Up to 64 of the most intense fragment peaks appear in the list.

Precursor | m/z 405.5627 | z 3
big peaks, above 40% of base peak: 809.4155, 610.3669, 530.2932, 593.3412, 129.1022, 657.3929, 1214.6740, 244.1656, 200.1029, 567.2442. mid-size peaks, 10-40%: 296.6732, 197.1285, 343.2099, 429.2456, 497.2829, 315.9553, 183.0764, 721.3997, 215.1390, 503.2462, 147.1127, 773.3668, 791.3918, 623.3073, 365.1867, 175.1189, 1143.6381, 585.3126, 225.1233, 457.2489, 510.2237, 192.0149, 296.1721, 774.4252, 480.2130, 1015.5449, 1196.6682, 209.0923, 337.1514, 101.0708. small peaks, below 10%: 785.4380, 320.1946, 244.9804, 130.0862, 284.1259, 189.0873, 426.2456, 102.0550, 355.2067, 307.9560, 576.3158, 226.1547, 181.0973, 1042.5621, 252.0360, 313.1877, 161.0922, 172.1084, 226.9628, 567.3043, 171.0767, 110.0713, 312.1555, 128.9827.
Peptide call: AKKEEVTGQPK - 0.99
Formula: C52H91N15O18
Calculated monoisotopic mass: 1213.6667 Da
Precursor mass error: -0.3 ppm
Share of listed intensity explained: 25%
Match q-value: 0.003
Residues the ladder does not order: K3-V6, G8-Q9
Marked peaks: 147.1127 (y1); 244.1656 (y2); 429.2456 (y4); 530.2932 (y5); 1015.5449 (y9); 1143.6381 (y10); 129.1022 (y1-H2O); 130.0862 (y1-NH3); 226.1547 (y2-H2O); 1214.6740 (precursor); 101.0708 (Q immonium); 102.0550 (E immonium)

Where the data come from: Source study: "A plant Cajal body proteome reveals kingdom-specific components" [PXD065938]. Species: Nicotiana benthamiana. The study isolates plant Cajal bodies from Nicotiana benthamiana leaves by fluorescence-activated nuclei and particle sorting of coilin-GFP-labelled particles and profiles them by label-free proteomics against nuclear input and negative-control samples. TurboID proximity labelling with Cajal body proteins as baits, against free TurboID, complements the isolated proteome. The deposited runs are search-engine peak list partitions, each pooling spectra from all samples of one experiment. Digestion was done with trypsin. Processing: isotope clusters collapsed and converted to charge 1; other peaks left as measured.